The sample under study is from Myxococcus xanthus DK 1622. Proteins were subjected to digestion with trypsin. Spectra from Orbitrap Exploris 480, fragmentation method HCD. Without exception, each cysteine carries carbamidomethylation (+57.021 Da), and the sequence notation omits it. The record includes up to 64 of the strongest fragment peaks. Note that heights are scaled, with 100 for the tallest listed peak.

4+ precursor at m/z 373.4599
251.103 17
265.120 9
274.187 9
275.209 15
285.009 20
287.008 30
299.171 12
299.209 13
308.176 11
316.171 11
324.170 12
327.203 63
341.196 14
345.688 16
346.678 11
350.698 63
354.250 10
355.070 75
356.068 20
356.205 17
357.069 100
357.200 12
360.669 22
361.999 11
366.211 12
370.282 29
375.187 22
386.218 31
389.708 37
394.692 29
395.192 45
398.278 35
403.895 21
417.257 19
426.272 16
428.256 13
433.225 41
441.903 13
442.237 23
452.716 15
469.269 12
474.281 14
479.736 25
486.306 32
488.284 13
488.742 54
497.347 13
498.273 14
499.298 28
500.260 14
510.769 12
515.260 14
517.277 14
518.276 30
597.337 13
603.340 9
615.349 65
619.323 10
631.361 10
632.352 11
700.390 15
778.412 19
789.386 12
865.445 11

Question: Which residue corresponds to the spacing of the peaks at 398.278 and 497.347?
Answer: Difference 99.069, in line with valine (V) (residue mass 99.068).

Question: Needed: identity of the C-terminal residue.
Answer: It is lysine (K).

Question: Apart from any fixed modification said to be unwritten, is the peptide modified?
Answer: No, there is none to report.

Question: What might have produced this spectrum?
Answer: VKGLVESYENPKK
ID confidence: 0.99

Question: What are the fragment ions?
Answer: 275.209 is y2; 299.171 is y5-18(2+); 299.209 is KGL internal; 308.176 is y5(2+); 354.250 is y3-18; 370.282 is a4; 389.708 is y6(2+); 398.278 is b4; 433.225 is y7(2+); 486.306 is y4; 488.742 is y8-18(2+); 497.347 is b5; 597.337 is y5-18; 615.349 is y5; 778.412 is y6; 865.445 is y7

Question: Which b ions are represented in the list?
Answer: b4 and b5.

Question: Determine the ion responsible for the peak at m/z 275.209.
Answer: Ion: y2. m/z: 275.209. Corresponds to the last 2 residues (KK), charge 1+.